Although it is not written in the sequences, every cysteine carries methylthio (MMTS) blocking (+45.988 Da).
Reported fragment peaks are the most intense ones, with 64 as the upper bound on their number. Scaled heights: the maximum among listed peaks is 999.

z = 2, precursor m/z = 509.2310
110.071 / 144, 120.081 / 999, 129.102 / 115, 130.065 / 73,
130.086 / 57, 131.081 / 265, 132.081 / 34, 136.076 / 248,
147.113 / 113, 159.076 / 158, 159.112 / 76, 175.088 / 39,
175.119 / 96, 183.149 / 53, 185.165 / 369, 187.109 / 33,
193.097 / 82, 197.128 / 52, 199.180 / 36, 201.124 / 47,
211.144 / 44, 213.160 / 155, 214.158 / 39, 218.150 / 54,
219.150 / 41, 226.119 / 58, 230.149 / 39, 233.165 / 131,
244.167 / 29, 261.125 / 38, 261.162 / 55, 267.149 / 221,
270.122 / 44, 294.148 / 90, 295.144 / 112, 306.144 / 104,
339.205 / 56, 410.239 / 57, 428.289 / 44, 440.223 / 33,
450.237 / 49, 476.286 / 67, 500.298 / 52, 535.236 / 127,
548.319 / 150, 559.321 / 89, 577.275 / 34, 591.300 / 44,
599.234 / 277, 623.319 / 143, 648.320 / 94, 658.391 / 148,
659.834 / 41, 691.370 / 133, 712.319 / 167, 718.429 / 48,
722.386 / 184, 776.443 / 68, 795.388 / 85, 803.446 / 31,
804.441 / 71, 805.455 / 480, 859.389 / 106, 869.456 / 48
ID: SAFLCGVM[+15.9949]K [confident, 99%]
Modifications: oxidation on M8; Chemical formula: C43H72N10O12S3; Calculated mass: 1016.4493 Da; Mass error: -1.8 ppm; Share of listed intensity explained: 39%; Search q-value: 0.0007; Precursor neutral mass: 1016.447 Da; Order taken from the database: S1-A2, G6-V7
Peak assignments:
120.081	imm. F
129.102	y(1)-18
130.086	y(1)-17
131.081	a(2)
147.113	y(1)
159.076	b(2)
230.149	y(2)-64
294.148	y(2)
306.144	b(3)
450.237	y(4)
535.236	y(5)-64
599.234	y(5)
648.320	y(6)-64
712.319	y(6)
795.388	y(7)-64
859.389	y(7)

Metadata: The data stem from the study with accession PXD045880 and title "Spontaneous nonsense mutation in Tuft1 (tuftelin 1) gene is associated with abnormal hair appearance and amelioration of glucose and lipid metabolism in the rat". Sample species: Rattus norvegicus. The sample: strain: BXH6 recombinant inbred; material: liver; genotype: Tuft1 nonsense mutant. Protease for the digest: trypsin. Recorded with HCD fragmentation (instrument: Orbitrap Exploris 480).